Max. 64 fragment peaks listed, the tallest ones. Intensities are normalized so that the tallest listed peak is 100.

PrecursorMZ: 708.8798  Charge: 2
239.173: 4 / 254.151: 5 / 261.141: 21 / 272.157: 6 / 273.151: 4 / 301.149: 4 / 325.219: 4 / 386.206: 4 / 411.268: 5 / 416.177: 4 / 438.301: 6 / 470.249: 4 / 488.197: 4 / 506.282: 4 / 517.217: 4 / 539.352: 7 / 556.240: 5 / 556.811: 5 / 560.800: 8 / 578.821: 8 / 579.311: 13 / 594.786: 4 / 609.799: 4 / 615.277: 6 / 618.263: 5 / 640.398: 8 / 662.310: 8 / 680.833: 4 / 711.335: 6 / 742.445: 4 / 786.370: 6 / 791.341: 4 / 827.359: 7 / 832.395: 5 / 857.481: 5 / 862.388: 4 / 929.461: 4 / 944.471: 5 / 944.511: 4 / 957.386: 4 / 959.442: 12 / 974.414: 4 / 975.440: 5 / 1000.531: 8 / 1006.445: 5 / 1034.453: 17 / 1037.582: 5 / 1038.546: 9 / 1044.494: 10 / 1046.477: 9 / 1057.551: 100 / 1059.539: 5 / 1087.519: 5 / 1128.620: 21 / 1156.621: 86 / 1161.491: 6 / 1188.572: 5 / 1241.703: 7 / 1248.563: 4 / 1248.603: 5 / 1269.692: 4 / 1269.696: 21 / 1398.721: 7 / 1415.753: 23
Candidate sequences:
* KPVITTTDSGGVLE [99%]
Formula: C61H105N15O23 | Calculated mass: 1415.7508 Da | Precursor mass error: -4.0 ppm | Intensity explained: 50% | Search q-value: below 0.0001 | From protein: Glycosyltransferase (CCNA_01065, A0A0H3C5G2) | Protein's organism: Caulobacter vibrioides | Measured neutral mass: 1415.745 Da | Peptide ends: one end was not made by the enzyme | Order not shown by the fragments: K1-V3, T7-G10
Annotation: 261.141 y2, 325.219 b3, 438.301 b4, 539.352 b5, 640.398 b6, 1000.531 b10, 1057.551 b11, 1156.621 b12, 578.821 b12++, 1269.696 b13, 1128.620 a12, 1241.703 a13, 301.149 int. SGGV

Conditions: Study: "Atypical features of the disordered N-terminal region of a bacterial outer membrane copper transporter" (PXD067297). Species sampled: Caulobacter vibrioides NA1000. Caulobacter vibrioides strains with mutated or truncated PcoB (outer membrane copper transporter) and PcoA were compared by proteomics of periplasmic/outer membrane fractions. The study asks how the PcoB N-terminal domain affects PcoA and PcoB abundance and stability. Sample details: strain: NA1000; medium: PYE. Cleavage enzyme: trypsin. Instrument for these spectra: timsTOF Pro.